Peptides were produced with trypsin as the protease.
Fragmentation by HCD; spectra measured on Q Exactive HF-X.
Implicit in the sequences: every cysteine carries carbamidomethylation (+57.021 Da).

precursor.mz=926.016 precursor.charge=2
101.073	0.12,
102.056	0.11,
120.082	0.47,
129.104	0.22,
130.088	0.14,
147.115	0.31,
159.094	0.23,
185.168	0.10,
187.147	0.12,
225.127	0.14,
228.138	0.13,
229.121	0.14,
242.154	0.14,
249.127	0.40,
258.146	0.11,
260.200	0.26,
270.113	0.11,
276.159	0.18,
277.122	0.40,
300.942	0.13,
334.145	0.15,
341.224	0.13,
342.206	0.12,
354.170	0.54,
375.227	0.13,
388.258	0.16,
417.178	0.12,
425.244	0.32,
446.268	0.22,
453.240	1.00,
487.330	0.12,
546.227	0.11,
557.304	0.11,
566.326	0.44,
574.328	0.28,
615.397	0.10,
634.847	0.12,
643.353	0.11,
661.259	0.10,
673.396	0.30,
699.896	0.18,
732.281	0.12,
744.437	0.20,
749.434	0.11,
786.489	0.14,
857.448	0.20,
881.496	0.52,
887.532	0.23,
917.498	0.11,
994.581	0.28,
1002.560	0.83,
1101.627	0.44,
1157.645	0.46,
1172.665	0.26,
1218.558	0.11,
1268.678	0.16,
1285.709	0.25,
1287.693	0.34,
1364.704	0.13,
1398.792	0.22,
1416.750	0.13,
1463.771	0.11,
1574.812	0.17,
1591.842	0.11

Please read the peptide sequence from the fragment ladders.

The precursor has m/z 926.016 and charge 2+, which gives a neutral mass of 1850.017 Da.

y ions read from the C-terminal end; the starting point is water plus a proton (19.018):
y1 147.115: +128.097 = K
y2 260.200: +113.085 = L/I
y3 388.258: +128.058 = Q
y4 487.330: +99.072 = V
y6 744.437: +257.107 = a mass that would fit A + W, or E + Q
y7 881.496: +137.059 = H
y8 994.581: +113.085 = L/I
y9 1157.645: +163.064 = Y
y10 1285.709: +128.064 = Q
y11 1398.792: +113.083 = L/I
Step from the last y ion to MH+: 452.23 = a gap of unknown composition

b ladder, read from the N-terminal end, beginning with a proton (1.007):
b(n) 225.127: +224.120 = a gap of unknown composition
b(n) 354.170: +129.043 = E
b(n) 453.240: +99.070 = V
b(n) 566.326: +113.086 = L/I
b(n) 857.448: +291.122 = a mass that would fit Q + Y
b(n) 1364.704: +507.256 = a gap of unknown composition
b(n) 1463.771: +99.067 = V
b(n) 1591.842: +128.071 = Q
Taking water and the last b ion from MH+ leaves 241.17 = a mass that would fit K + L/I

Sequence with mass gaps: <224.120>EVLQYLH<257.107>VQLK. L is written for L/I.

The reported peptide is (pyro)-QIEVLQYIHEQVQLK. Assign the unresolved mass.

Gap 224.120 -> (pyro)-QI (224.116)
Gap 257.107 -> EQ (257.101)
Calculated mass 1849.994 Da; observed 1850.017 Da.

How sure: near certain, 99%
Assignments: 101.073 [imm(Q)] | 102.056 [imm(E)] | 129.104 [y1-H2O] | 130.088 [y1-NH3] | 147.115 [y1] | 225.127 [b2] | 228.138 [int QV] | 229.121 [int EV] | 242.154 [int LQ] | 260.200 [y2] | 341.224 [int VLQ] | 342.206 [int IEV] | 354.170 [b3] | 388.258 [y3] | 425.244 [a4] | 453.240 [b4] | 487.330 [y4] | 566.326 [b5] | 634.847 [y10-NH3++] | 643.353 [y10++] | 699.896 [y11++] | 744.437 [y6] | 749.434 [y12++] | 857.448 [b7] | 881.496 [y7] | 917.498 [parent-NH3++] | 994.581 [y8] | 1157.645 [y9] | 1268.678 [y10-NH3] | 1285.709 [y10] | 1364.704 [b11] | 1398.792 [y11] | 1463.771 [b12] | 1574.812 [b13-NH3] | 1591.842 [b13]
Further peaks fit a co-eluting peptide: FEGTEDAVDTIVQAVEK/2 at m/z 925.97, with 276.159 [y2] | 277.122 [b2] | 334.145 [b3] | 375.227 [y3] | 446.268 [y4] | 574.328 [y5] | 673.396 [y6] | 887.532 [y8] | 1002.560 [y9] | 1101.627 [y10] | 1172.665 [y11] | 1287.693 [y12]